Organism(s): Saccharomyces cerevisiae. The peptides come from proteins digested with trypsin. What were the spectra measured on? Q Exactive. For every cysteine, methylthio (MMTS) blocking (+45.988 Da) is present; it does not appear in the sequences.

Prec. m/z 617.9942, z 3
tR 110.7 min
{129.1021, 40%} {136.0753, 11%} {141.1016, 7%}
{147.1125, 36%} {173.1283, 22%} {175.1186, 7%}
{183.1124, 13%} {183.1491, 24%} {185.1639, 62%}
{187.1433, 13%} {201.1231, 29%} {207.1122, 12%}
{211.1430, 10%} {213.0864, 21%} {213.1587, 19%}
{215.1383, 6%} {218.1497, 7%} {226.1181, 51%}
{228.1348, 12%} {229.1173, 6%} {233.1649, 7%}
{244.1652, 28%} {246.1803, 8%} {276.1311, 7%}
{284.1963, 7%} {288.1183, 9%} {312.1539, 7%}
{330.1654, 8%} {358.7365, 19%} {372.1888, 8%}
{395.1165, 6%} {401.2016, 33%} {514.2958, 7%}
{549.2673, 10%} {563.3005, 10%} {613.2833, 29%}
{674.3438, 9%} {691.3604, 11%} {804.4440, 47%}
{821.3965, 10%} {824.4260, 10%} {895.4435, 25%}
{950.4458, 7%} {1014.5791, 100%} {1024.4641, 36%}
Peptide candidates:
1. LSEAPDPQPLLQSSLEK 0.99
Theoretical neutral mass: 1850.9626 Da
Mass error: -1.0 ppm
Intensity explained: 58%
Backbone bonds with an ion: 9 of 16
Protein: Protein CASP (COY1, P34237)
Measured neutral mass: 1850.961 Da
What each peak is: 129.1021 (y1-H2O); 147.1125 (y1); 173.1283 (a2); 183.1124 (b2-H2O); 183.1491 (internal PL-CO); 201.1231 (b2); 211.1430 (internal PL); 213.0864 (internal PD); 226.1181 (internal PQ); 288.1183 (internal SEA); 312.1539 (b3-H2O); 330.1654 (b3); 401.2016 (b4); 563.3005 (y5); 613.2833 (b6); 691.3604 (y6); 804.4440 (y7); 1014.5791 (y9)